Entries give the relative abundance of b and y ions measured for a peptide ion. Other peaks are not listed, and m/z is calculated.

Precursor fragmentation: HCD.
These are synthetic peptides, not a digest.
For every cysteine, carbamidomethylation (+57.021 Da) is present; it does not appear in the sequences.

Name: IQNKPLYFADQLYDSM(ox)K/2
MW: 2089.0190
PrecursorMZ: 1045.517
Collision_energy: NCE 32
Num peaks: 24
147.11 183 y1
242.15 774 b2
294.15 169 y2
356.19 422 b3
381.18 310 y3
484.29 127 b4
496.21 239 y4
581.34 70 b5
659.27 169 y5
694.42 113 b6
772.35 155 y6
803.88 84 y13^2+
857.49 169 b7
867.92 98 y14^2+
900.41 169 y7
924.95 98 y15^2+
1015.44 113 y8
1086.48 211 y9
1190.62 141 b10
1233.55 239 y10
1396.61 197 y11
1431.76 70 b12
1606.75 999 y13
1848.88 56 y15

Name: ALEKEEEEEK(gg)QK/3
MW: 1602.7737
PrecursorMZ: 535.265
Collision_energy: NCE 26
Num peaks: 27
147.11 40 y1
185.13 230 b2
259.16 10 y3^2+
275.17 60 y2
314.17 20 b3
323.68 20 y4^2+
350.68 20 b6^2+
388.20 30 y5^2+
415.20 40 b7^2+
452.72 10 y6^2+
479.72 40 b8^2+
517.31 160 y3
544.24 20 b9^2+
571.31 20 b5
645.81 110 y9^2+
646.35 160 y4
665.31 50 b10^2+
700.35 60 b6
710.33 999 y10^2+
729.34 30 b11^2+
766.88 170 y11^2+
775.39 90 y5
829.39 90 b7
904.44 20 y6
958.44 50 b8
1087.48 10 b9
1162.52 20 y8

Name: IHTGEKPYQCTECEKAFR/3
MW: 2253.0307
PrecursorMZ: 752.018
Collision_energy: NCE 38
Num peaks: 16
175.12 380 y1
251.15 999 b2
322.19 80 y2
352.20 90 b3
393.22 150 y3
521.32 150 y4
650.36 100 y5
794.85 100 y12^2+
810.39 320 y6
939.44 170 y7
1002.45 80 y16^2+
1040.48 300 y8
1200.51 390 y9
1328.57 200 y10
1491.64 60 y11
1588.69 470 y12

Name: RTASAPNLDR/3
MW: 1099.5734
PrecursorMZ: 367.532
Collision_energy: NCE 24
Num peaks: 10
175.12 150 y1
290.15 110 y2
307.67 829 y5^2+
329.19 50 b3
403.23 270 y3
416.23 390 b4
487.26 999 b5
517.27 549 y4
614.33 440 y5
698.36 40 b7

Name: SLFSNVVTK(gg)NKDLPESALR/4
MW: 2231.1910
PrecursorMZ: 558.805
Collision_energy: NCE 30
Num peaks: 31
175.12 80 y1
201.12 410 b2
288.20 120 y2
336.69 370 y6^2+
348.19 50 b3
359.24 50 y3
393.23 30 y7^2+
446.27 250 y4
483.26 20 b12^3+
495.94 30 y12^3+
528.96 20 y13^3+
549.27 40 b5
571.81 70 y10^2+
575.31 160 y5
600.00 40 y15^3+
625.33 20 b16^3+
629.01 60 y16^3+
648.34 90 b6
666.87 40 b11^2+
672.37 769 y6
678.03 180 y17^3+
692.88 170 y11^2+
724.38 20 b12^2+
743.40 839 y12^2+
785.45 110 y7
792.94 999 y13^2+
842.47 270 y14^2+
899.49 340 y15^2+
900.48 230 y8
943.01 230 y16^2+
1142.62 40 y10

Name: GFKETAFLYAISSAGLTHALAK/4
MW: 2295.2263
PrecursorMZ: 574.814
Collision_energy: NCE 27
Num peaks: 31
147.11 110 y1
218.15 90 y2
391.20 90 b7^2+
402.27 40 y4
405.75 80 y8^2+
441.26 80 y9^2+
447.74 120 b8^2+
462.23 40 b4
468.26 130 y14^3+
484.78 220 y10^2+
528.30 999 y11^2+
529.27 140 b9^2+
539.33 50 y5
563.28 30 b5
564.79 80 b10^2+
584.84 719 y12^2+
620.36 839 y13^2+
634.32 170 b6
640.38 200 y6
701.89 709 y14^2+
753.46 50 y7
758.43 120 y15^2+
781.39 529 b7
810.48 280 y8
881.52 120 y9
894.47 539 b8
968.55 140 y10
982.53 50 y19^2+
1055.58 230 y11
1057.54 140 b9
1128.57 160 b10